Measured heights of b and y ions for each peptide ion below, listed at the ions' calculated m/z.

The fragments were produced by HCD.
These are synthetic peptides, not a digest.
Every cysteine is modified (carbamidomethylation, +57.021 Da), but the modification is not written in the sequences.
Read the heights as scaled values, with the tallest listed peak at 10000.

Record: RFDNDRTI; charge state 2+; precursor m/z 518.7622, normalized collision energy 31
pic 132.10 intensité 2100 <y1>
pic 233.15 intensité 2700 <y2>
pic 304.18 intensité 1200 <b2>
pic 389.25 intensité 8599 <y3>
pic 402.69 intensité 8501 <b6++>
pic 419.20 intensité 7900 <b3>
pic 453.21 intensité 2300 <b7++>
pic 533.25 intensité 1200 <b4>
pic 618.32 intensité 7500 <y5>
pic 648.27 intensité 10000 <b5>
pic 733.35 intensité 2000 <y6>
pic 880.42 intensité 4700 <y7>

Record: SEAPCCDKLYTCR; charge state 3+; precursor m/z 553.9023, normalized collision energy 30
pic 175.12 intensité 300 <y1>
pic 217.08 intensité 5400 <b2>
pic 288.12 intensité 800 <b3>
pic 436.20 intensité 700 <y3>
pic 558.25 intensité 400 <y8++>
pic 599.26 intensité 1300 <y4>
pic 638.27 intensité 2400 <y9++>
pic 686.79 intensité 10000 <y10++>
pic 712.34 intensité 800 <y5>
pic 722.31 intensité 7002 <y11++>
pic 786.83 intensité 200 <y12++>
pic 840.44 intensité 600 <y6>
pic 955.47 intensité 300 <y7>
pic 1115.50 intensité 700 <y8>
pic 1275.53 intensité 400 <y9>

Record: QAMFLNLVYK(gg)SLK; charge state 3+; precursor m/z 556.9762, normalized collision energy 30
pic 147.11 intensité 500 <y1>
pic 200.10 intensité 400 <b2>
pic 260.20 intensité 200 <y2>
pic 331.14 intensité 400 <b3>
pic 347.23 intensité 1300 <y3>
pic 376.72 intensité 900 <y5++>
pic 426.25 intensité 500 <y6++>
pic 478.21 intensité 700 <b4>
pic 482.79 intensité 100 <y7++>
pic 539.82 intensité 200 <y8++>
pic 589.37 intensité 2100 <y4>
pic 591.30 intensité 500 <b5>
pic 596.36 intensité 300 <y9++>
pic 669.89 intensité 200 <y10++>
pic 705.34 intensité 2000 <b6>
pic 735.41 intensité 200 <y11++>
pic 752.43 intensité 10000 <y5>
pic 818.42 intensité 600 <b7>
pic 851.50 intensité 3899 <y6>
pic 964.58 intensité 1100 <y7>
pic 1078.63 intensité 700 <y8>
pic 1191.71 intensité 100 <y9>

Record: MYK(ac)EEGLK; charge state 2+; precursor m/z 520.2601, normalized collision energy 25
pic 147.11 intensité 900 <y1>
pic 260.20 intensité 200 <y2>
pic 295.11 intensité 2400 <b2>
pic 317.22 intensité 800 <y3>
pic 373.21 intensité 600 <y6++>
pic 446.26 intensité 900 <y4>
pic 454.74 intensité 3899 <y7++>
pic 465.22 intensité 1801 <b3>
pic 575.30 intensité 3000 <y5>
pic 594.26 intensité 300 <b4>
pic 723.30 intensité 200 <b5>
pic 745.41 intensité 10000 <y6>
pic 780.32 intensité 200 <b6>
pic 893.41 intensité 400 <b7>
pic 908.47 intensité 5801 <y7>

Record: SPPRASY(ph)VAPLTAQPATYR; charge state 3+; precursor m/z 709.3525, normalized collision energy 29
pic 175.12 intensité 100 <y1>
pic 185.09 intensité 200 <b2>
pic 304.16 intensité 800 <y5++>
pic 338.18 intensité 100 <y2>
pic 420.18 intensité 1600 <b7++>
pic 439.23 intensité 200 <y3>
pic 469.71 intensité 1200 <b8++>
pic 505.23 intensité 1500 <b9++>
pic 510.27 intensité 400 <y4>
pic 553.76 intensité 1600 <b10++>
pic 559.30 intensité 4199 <y10++>
pic 594.82 intensité 300 <y11++>
pic 596.32 intensité 200 <b6>
pic 607.32 intensité 10000 <y5>
pic 610.30 intensité 500 <b11++>
pic 660.82 intensité 900 <b12++>
pic 696.34 intensité 400 <b13++>
pic 735.38 intensité 3301 <y6>
pic 760.37 intensité 100 <b14++>
pic 806.42 intensité 3601 <y7>
pic 839.34 intensité 800 <b7>
pic 907.46 intensité 5098 <y8>
pic 938.41 intensité 1500 <b8>
pic 1009.45 intensité 8999 <b9>
pic 1020.55 intensité 1000 <y9>
pic 1117.60 intensité 3601 <y10>
pic 1219.59 intensité 800 <b11>
pic 1391.67 intensité 200 <b13>

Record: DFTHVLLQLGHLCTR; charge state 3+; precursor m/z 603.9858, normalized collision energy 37
pic 175.12 intensité 1200 <y1>
pic 263.10 intensité 1700 <b2>
pic 276.17 intensité 700 <y2>
pic 343.67 intensité 3101 <y5++>
pic 364.15 intensité 300 <b3>
pic 372.18 intensité 1300 <y6++>
pic 413.73 intensité 200 <b7++>
pic 428.73 intensité 900 <y7++>
pic 436.20 intensité 3899 <y3>
pic 492.76 intensité 400 <y8++>
pic 501.21 intensité 3401 <b4>
pic 549.28 intensité 7900 <y4>
pic 600.28 intensité 3999 <b5>
pic 605.84 intensité 1700 <y10++>
pic 631.34 intensité 200 <b11++>
pic 655.37 intensité 1200 <y11++>
pic 686.34 intensité 3799 <y5>
pic 713.36 intensité 3799 <b6>
pic 723.90 intensité 800 <y12++>
pic 743.36 intensité 10000 <y6>
pic 774.43 intensité 200 <y13++>
pic 826.45 intensité 2000 <b7>
pic 856.45 intensité 5000 <y7>
pic 954.50 intensité 900 <b8>
pic 984.50 intensité 2800 <y8>
pic 1067.59 intensité 100 <b9>
pic 1097.59 intensité 1600 <y9>
pic 1124.61 intensité 200 <b10>
pic 1210.67 intensité 1801 <y10>
pic 1309.74 intensité 500 <y11>

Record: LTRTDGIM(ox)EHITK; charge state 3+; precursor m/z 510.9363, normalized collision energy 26
pic 147.11 intensité 3301 <y1>
pic 248.16 intensité 3701 <y2>
pic 322.67 intensité 400 <b6++>
pic 361.24 intensité 2200 <y3>
pic 387.69 intensité 4600 <y6++>
pic 444.24 intensité 1100 <y7++>
pic 452.73 intensité 1300 <b8++>
pic 472.75 intensité 2700 <y8++>
pic 498.30 intensité 2100 <y4>
pic 517.25 intensité 400 <b9++>
pic 585.78 intensité 6001 <b10++>
pic 587.31 intensité 3999 <b5>
pic 627.35 intensité 6499 <y5>
pic 642.32 intensité 3799 <b11++>
pic 644.34 intensité 10000 <b6>
pic 658.84 intensité 1200 <y11++>
pic 692.85 intensité 6499 <b12++>
pic 709.36 intensité 5000 <y12++>
pic 757.42 intensité 6299 <b7>
pic 774.38 intensité 9302 <y6>
pic 904.46 intensité 400 <b8>
pic 1033.50 intensité 300 <b9>

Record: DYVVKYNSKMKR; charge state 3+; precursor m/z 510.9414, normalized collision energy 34
pic 175.12 intensité 3601 <y1>
pic 279.10 intensité 5498 <b2>
pic 281.68 intensité 100 <y4++>
pic 303.21 intensité 600 <y2>
pic 325.19 intensité 200 <y5++>
pic 378.17 intensité 1500 <b3>
pic 382.22 intensité 400 <y6++>
pic 434.25 intensité 2000 <y3>
pic 463.75 intensité 2900 <y7++>
pic 477.23 intensité 200 <b4>
pic 527.79 intensité 8901 <y8++>
pic 562.35 intensité 700 <y4>
pic 577.33 intensité 10000 <y9++>
pic 605.33 intensité 200 <b5>
pic 626.86 intensité 7202 <y10++>
pic 649.38 intensité 1100 <y5>
pic 708.40 intensité 300 <y11++>
pic 763.42 intensité 1700 <y6>
pic 926.49 intensité 3101 <y7>
pic 1054.58 intensité 700 <y8>

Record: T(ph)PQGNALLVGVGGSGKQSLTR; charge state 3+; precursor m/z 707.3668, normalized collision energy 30
pic 175.12 intensité 900 <y1>
pic 276.17 intensité 200 <y2>
pic 366.72 intensité 400 <y6++>
pic 395.23 intensité 400 <y7++>
pic 438.75 intensité 1200 <y8++>
pic 467.26 intensité 2300 <y9++>
pic 476.28 intensité 500 <y4>
pic 495.77 intensité 2900 <y10++>
pic 545.30 intensité 1400 <y11++>
pic 573.81 intensité 4900 <y12++>
pic 604.34 intensité 1300 <y5>
pic 623.35 intensité 3701 <y13++>
pic 679.89 intensité 2300 <y14++>
pic 732.44 intensité 300 <y6>
pic 736.43 intensité 1899 <y15++>
pic 771.95 intensité 2500 <y16++>
pic 789.46 intensité 800 <y7>
pic 828.97 intensité 1400 <y17++>
pic 857.48 intensité 10000 <y18++>
pic 876.49 intensité 1801 <y8>
pic 921.51 intensité 3401 <y19++>
pic 933.51 intensité 3999 <y9>
pic 970.04 intensité 3501 <y20++>
pic 990.53 intensité 5698 <y10>
pic 1089.60 intensité 800 <y11>
pic 1146.62 intensité 3899 <y12>
pic 1245.69 intensité 1200 <y13>